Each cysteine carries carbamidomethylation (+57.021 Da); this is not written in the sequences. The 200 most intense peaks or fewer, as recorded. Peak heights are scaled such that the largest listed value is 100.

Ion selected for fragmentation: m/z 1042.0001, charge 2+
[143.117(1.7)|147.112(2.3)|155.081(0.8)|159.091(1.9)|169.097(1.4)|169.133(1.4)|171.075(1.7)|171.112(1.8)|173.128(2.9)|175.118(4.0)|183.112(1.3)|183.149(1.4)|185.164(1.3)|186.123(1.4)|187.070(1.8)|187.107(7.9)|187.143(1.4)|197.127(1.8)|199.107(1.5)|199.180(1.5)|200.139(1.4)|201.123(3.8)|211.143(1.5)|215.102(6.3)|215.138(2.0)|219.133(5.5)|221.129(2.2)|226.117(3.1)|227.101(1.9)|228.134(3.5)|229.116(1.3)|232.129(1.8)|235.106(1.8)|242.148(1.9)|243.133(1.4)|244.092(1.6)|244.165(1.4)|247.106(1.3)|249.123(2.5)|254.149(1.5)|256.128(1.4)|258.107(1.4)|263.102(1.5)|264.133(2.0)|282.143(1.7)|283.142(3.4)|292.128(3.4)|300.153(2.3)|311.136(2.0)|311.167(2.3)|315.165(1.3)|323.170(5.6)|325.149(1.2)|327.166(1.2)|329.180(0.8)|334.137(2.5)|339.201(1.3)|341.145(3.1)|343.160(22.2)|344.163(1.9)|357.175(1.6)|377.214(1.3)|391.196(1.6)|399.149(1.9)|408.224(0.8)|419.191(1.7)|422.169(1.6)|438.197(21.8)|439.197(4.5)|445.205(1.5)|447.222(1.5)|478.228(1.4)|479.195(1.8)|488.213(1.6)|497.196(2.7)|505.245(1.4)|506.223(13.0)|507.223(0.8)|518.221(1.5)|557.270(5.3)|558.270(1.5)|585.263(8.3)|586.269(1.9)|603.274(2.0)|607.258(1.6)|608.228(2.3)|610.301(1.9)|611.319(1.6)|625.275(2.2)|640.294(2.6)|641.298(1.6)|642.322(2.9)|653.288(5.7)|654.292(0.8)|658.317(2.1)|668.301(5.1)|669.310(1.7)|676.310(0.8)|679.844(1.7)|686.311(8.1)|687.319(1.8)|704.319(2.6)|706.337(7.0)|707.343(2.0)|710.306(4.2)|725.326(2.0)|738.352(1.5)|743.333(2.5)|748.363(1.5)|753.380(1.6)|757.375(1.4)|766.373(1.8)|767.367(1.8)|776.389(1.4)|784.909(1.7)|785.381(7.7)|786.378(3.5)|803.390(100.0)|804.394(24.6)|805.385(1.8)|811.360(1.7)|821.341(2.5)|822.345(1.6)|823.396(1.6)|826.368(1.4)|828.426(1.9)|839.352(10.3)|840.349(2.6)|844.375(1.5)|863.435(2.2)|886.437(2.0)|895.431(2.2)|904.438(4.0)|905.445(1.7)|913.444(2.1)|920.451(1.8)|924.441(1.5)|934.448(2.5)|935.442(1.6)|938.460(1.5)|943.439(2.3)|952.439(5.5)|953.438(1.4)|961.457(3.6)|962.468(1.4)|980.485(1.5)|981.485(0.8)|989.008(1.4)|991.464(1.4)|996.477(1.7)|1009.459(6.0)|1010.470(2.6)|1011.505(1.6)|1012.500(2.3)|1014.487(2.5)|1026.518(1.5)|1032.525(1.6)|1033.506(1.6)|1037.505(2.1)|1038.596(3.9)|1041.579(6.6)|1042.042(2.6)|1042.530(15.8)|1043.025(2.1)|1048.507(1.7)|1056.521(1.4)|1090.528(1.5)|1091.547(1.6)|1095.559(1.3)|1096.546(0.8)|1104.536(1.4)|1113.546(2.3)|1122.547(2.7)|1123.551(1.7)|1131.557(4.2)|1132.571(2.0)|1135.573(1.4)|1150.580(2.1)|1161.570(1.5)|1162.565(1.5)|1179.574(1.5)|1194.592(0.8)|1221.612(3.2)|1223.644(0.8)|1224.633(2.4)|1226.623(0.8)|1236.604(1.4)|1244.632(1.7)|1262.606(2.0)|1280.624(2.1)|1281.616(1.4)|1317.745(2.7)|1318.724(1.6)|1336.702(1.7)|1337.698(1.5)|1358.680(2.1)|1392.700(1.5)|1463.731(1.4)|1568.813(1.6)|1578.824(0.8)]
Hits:
- DVQYFGEIGLGTPPQN[Deamidated]FTV: more likely than not
- DVQYFGEIGLGTPPQ[Deamidated]NFTV: less likely
Taxon: Homo sapiens
Observed mass: 2081.986 Da
Marked peaks, assuming the first: 803.390 y_7 | 804.394 y_7 13C | 343.160 b_3 | 438.197 internal-PPQN[Deamidated] | 506.223 b_4 | 839.352 b_7 | 585.263 internal-PPQN[Deamidated]F | 686.311 internal-PPQN[Deamidated]FT | 187.107 a_2 | 785.381 y_7-18 | 706.337 y_6 | 215.102 b_2 | 1009.459 b_9 | 653.288 b_5 | 323.170 internal-PPQ | 219.133 y_2 | 952.439 b_8 | 439.197 internal-QYF | 710.306 b_6 | 1131.557 y_11 | 904.438 y_8 | 201.123 y_2-18 | 961.457 y_9 | 228.134 internal-VQ | 786.378 y_7-18 13C | 283.142 internal-YF-28 | 292.128 internal-QY | 226.117 internal-PQ | 341.145 internal-PQN[Deamidated] | 1122.547 b_10 | 1010.470 b_9 13C | 840.349 b_7 13C | 821.341 b_7-18 | 249.123 internal-FT | 334.137 internal-FGE | 943.439 y_9-18 | 1113.546 y_11-18 | 300.153 internal-GEI | 221.129 internal-FT-28 | 1280.624 b_12 | 311.136 internal-YF | 707.343 y_6 13C | 215.138 internal-EI-28 | 886.437 y_8-18 | 1262.606 b_12-18 | 264.133 internal-QY-28 | 586.269 internal-PPQN[Deamidated]F 13C | 344.163 b_3 13C | 187.070 internal-GE | 687.319 internal-PPQN[Deamidated]FT 13C | 235.106 internal-N[Deamidated]F-28 | 171.112 internal-IG | 143.117 internal-IG-28 | 811.360 a_7 | 905.445 y_8 13C | 282.143 internal-GEI-18 | 1123.551 b_10 13C | 357.175 internal-GEIG | 391.196 internal-VQY | 244.092 internal-QN[Deamidated] | 822.345 b_7-18 13C | 488.213 b_4-18 | 263.102 internal-N[Deamidated]F | 1179.574 b_11 | 199.107 internal-TP | 447.222 internal-FGEI | 924.441 a_8 | 478.228 a_4 | 243.133 internal-EI | 953.438 b_8 13C | 962.468 y_9 13C | 256.128 internal-GTP | 200.139 internal-VQ-28 | 1104.536 b_10-18 | 1281.616 b_12 13C | 1056.521 y_10-18 | 315.165 a_3 | 325.149 b_3-18 | 507.223 b_4 13C | 329.180 internal-GLGT | 654.292 b_5 13C | 1226.623 y_12-18

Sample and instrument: The sample derives from Homo sapiens. Sample conditions: material: lung tissue; clinical group: lung adenocarcinoma tumor; method: nanoLC-MS/MS, Q Exactive Plus, data-dependent, label-free. These are HCD spectra.